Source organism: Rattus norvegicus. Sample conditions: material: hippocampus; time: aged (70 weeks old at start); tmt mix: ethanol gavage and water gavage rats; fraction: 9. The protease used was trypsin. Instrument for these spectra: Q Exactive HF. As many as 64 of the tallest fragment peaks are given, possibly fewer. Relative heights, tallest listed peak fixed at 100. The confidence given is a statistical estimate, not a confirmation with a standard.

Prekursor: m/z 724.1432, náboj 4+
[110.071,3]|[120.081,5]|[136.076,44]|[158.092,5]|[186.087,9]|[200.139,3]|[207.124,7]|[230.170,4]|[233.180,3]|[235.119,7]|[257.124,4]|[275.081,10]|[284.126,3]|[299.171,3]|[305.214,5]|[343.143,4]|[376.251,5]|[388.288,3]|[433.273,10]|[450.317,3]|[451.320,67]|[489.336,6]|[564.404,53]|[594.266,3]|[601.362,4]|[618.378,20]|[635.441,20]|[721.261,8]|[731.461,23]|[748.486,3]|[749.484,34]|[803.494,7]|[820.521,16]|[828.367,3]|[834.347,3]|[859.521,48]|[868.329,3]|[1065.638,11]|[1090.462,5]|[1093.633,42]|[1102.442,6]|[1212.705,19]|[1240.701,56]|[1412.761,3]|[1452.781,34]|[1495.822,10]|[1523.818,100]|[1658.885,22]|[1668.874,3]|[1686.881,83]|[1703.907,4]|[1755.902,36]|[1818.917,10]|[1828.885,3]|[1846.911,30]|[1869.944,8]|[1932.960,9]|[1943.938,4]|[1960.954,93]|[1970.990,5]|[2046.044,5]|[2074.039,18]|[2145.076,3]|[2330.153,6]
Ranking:
1. (tmtpro)-AIELQPHFPDAYC(cam)NLANALK(tmtpro) [0.99]
Theoretical neutral mass: 2892.5453 Da | Precursor mass error: -0.6 ppm | Bonds covered: 17 of 19 | Protein: UDP-N-acetylglucosamine--peptide N-acetylglucosaminyltransferase 110 kDa subunit (Ogt, P56558) | Precursor neutral mass: 2892.544 Da
Ions assigned: 110.071 imm H | 120.081 imm F | 136.076 imm Y | 158.092 AN-CO internal | 186.087 AN internal | 207.124 PH-CO internal | 235.119 PH internal | 257.124 ANA internal | 275.081 C(cam)N internal | 284.126 PDA internal | 299.171 NLA internal | 305.214 intact tag | 376.251 b1 | 451.320 y1 | 489.336 b2 | 564.404 y2 | 594.266 PHFPD internal | 618.378 b3 | 635.441 y3 | 721.261 PDAYC(cam)N internal | 731.461 b4 | 749.484 y4 | 803.494 y5-NH3 | 820.521 y5 | 859.521 b5 | 1065.638 a7 | 1093.633 b7 | 1212.705 a8 | 1240.701 b8 | 1452.781 b10 | 1495.822 a11 | 1523.818 b11 | 1658.885 a12 | 1668.874 b12-H2O | 1686.881 b12 | 1818.917 a13 | 1828.885 b13-H2O | 1846.911 b13 | 1932.960 a14 | 1943.938 b14-NH3 | 1960.954 b14 | 2046.044 a15 | 2074.039 b15 | 2145.076 b16 | 2330.153 b18